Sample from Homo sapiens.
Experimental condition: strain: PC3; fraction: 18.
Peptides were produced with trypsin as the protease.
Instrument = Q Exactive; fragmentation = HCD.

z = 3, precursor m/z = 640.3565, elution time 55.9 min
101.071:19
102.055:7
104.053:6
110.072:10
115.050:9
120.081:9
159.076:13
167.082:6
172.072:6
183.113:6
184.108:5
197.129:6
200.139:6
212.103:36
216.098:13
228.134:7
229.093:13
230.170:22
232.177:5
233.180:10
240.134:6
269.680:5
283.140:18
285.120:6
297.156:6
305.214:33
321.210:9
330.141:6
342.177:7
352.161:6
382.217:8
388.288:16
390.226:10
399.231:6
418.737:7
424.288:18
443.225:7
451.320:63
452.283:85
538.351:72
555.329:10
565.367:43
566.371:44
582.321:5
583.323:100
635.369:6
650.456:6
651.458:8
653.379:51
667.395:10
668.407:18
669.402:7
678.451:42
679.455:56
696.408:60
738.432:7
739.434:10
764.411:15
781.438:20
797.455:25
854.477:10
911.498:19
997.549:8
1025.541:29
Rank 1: (tmtpro)-FMITGGNLQDSK(tmtpro) (prob. 99%)
Modified residues: a TMTpro tag on the N-terminus and a TMTpro tag on K12
Chemical formula: C72[13C]14H141N17[15N]4O25S
Theoretical neutral mass: 1918.0479 Da
Cleavages seen: 11 of 11
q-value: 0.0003
Protein: Deoxyribonuclease TATDN1 (TATDN1, Q6P1N9)
Residues: 47-58
Organism: Homo sapiens
Measured neutral mass: 1918.048 Da
Stretches of unproven order: none
Ion assignments: b2 583.323, b1 452.283, y2 538.351, y1 451.320, b3 696.408, y3 653.379, intact tag 305.214, b7 1025.541, b4 797.455, y4 781.438, b6 911.498, Imm-Q 101.071, a1 424.288, a3 668.407, y4-NH3 764.411, internal-TGG 216.098, internal-GGN 229.093, internal-TG 159.076, b5 854.477, a2 555.329, internal-GG 115.050, Imm-F 120.081, a7 997.549, y4-H2O^2+ 382.217, internal-GGNL 342.177, internal-NL 228.134, internal-GN 172.072, internal-TGGN 330.141, Imm-M 104.053, internal-NL-CO 200.139, y3-H2O 635.369, y2^2+ 269.680